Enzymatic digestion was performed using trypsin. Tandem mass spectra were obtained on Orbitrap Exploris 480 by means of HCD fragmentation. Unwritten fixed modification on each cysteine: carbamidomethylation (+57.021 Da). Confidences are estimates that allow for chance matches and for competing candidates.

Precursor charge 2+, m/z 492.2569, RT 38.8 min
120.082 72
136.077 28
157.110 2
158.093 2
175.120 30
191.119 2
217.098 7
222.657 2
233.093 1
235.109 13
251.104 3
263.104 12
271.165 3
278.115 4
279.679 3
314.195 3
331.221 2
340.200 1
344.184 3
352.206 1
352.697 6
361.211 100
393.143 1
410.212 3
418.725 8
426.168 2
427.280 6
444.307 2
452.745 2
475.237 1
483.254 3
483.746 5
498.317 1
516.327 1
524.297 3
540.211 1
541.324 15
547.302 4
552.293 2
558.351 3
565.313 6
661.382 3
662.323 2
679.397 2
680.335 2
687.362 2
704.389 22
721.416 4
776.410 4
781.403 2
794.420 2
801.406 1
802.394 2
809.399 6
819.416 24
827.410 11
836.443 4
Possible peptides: {"FDYNLRR": "99%"}
PTMs: none
Formula: C44H66N14O12
Mass error: +0.8 ppm
Matched intensity: 85%
Order not fixed by the main ion series: none
Ions assigned:
m/z 120.082: immonium F
m/z 136.077: immonium Y
m/z 157.110: y1-H2O+
m/z 158.093: y1-NH3+
m/z 175.120: y1+
m/z 235.109: a2+
m/z 263.104: b2+
m/z 271.165: y4-NH3++
m/z 278.115: YN internal
m/z 279.679: y4++
m/z 314.195: y2-NH3+
m/z 331.221: y2+
m/z 352.697: y5-NH3++
m/z 361.211: y5++
m/z 393.143: DYN internal
m/z 410.212: y6-NH3++
m/z 418.725: y6++
m/z 426.168: b3+
m/z 427.280: y3-NH3+
m/z 444.307: y3+
m/z 483.254: parent-H2O++
m/z 483.746: parent-NH3++
m/z 540.211: b4+
m/z 541.324: y4-NH3+
m/z 547.302: YNLR internal
m/z 558.351: y4+
m/z 704.389: y5-NH3+
m/z 721.416: y5+
m/z 781.403: a6+
m/z 809.399: b6+
m/z 819.416: y6-NH3+
m/z 836.443: y6+